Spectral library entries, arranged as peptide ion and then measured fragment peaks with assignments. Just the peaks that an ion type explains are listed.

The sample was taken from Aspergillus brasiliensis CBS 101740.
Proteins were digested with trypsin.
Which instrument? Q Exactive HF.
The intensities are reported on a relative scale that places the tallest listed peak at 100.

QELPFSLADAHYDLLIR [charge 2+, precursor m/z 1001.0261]
(175.1185, 24%) (y1)
(217.1331, 15%) (int PF-CO)
(230.1105, 12%) (a2)
(240.0976, 21%) (b2-H2O)
(245.1287, 19%) (int PF)
(258.1080, 43%) (b2)
(314.1487, 18%) (int PFS-H2O)
(332.1586, 13%) (int PFS)
(353.1825, 17%) (b3-H2O)
(371.1929, 37%) (b3)
(514.3689, 23%) (y4)
(693.8779, 14%) (y12^2)
(792.4578, 28%) (y6)
(806.9244, 19%) (y14-H2O^2)
(815.9352, 55%) (y14^2)
(929.5162, 32%) (y7)
(992.0127, 23%) (precursor-H2O^2)
(1115.5750, 43%) (y9)
(1186.6248, 68%) (y10)
(1299.6990, 31%) (y11)
(1386.7260, 45%) (y12)
(1533.7900, 18%) (y13)
(1630.8585, 100%) (y14)
How sure: near certain

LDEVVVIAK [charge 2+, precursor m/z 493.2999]
(72.0811, 6%) (V immonium)
(84.0446, 3%) (E-H2O immonium)
(84.0811, 5%) (K-NH3 immonium)
(86.0969, 100%) (L/I immonium)
(102.0550, 5%) (E immonium)
(129.1024, 11%) (y1-H2O)
(130.0862, 4%) (y1-NH3)
(147.1129, 10%) (y1)
(157.1333, 7%) (int IA-CO)
(185.1280, 3%) (int IA)
(199.1434, 8%) (int VV)
(200.1407, 3%) (y2-H2O)
(201.1231, 25%) (a2)
(211.1069, 2%) (b2-H2O)
(213.1586, 2%) (int VI)
(218.1501, 18%) (y2)
(229.1174, 31%) (b2)
(245.0759, 7%) (int DE)
(298.2120, 4%) (int VVV)
(310.1758, 3%) (int EVV-H2O)
(312.2288, 3%) (int VVI)
(328.1855, 8%) (int EVV)
(331.2335, 15%) (y3)
(344.1447, 11%) (int DEV)
(358.1577, 8%) (b3)
(427.2554, 9%) (int EVVV)
(430.3032, 9%) (y4)
(443.2121, 10%) (int DEVV)
(457.2227, 3%) (b4)
(529.3704, 14%) (y5)
(556.2947, 2%) (b5)
(628.4388, 9%) (y6)
(757.4791, 12%) (y7)
(872.5119, 12%) (y8)
How sure: near certain

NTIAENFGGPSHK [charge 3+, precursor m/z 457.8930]
(102.0553, 9%) (E immonium)
(110.0712, 23%) (H immonium)
(120.0808, 100%) (F immonium)
(129.1018, 19%) (y1-H2O)
(147.1123, 20%) (y1)
(155.0808, 10%) (int GP)
(157.1333, 10%) (int IA-CO)
(173.0907, 17%) (int AE-CO)
(185.1281, 14%) (int IA)
(188.1024, 29%) (a2)
(198.0866, 16%) (b2-H2O)
(201.0854, 16%) (int AE)
(216.0973, 18%) (b2)
(284.1676, 11%) (y2)
(291.6489, 9%) (y6^2)
(365.1856, 11%) (y7^2)
(371.2005, 8%) (y3)
(468.2495, 11%) (y4)
(477.7235, 13%) (y9-H2O^2)
(522.2448, 9%) (y10^2)
(525.2762, 14%) (y5)
(582.2986, 56%) (y6)
(729.3651, 17%) (y7)
(826.3866, 10%) (y8-NH3)
(843.4072, 13%) (y8)
(972.4522, 9%) (y9)
(1043.4983, 10%) (y10)
How sure: near certain

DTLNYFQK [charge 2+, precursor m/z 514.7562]
(74.0603, 6%) (T immonium)
(84.0446, 10%) (Q-NH3 immonium)
(84.0810, 15%) (K-NH3 immonium)
(86.0968, 100%) (L/I immonium)
(88.0397, 14%) (a1)
(101.0709, 12%) (Q immonium)
(120.0806, 33%) (F immonium)
(129.1020, 28%) (y1-H2O)
(130.0860, 22%) (y1-NH3)
(136.0757, 34%) (Y immonium)
(147.1127, 32%) (y1)
(189.0863, 53%) (a2)
(199.0707, 17%) (b2-H2O)
(217.0815, 33%) (b2)
(228.1329, 11%) (int LN)
(250.1177, 10%) (int NY-CO)
(257.1616, 8%) (y2-H2O)
(258.1451, 23%) (y2-NH3)
(275.1700, 17%) (y2)
(276.1342, 11%) (int FQ)
(278.1125, 13%) (int NY)
(283.1432, 6%) (int YF-CO)
(311.1373, 5%) (int YF)
(312.1522, 16%) (b3-H2O)
(330.1682, 4%) (b3)
(391.1955, 10%) (int LNY)
(422.2377, 24%) (y3)
(585.3057, 19%) (y4)
(682.3141, 12%) (y5-NH3)
(699.3489, 33%) (y5)
(812.4267, 18%) (y6)
How sure: near certain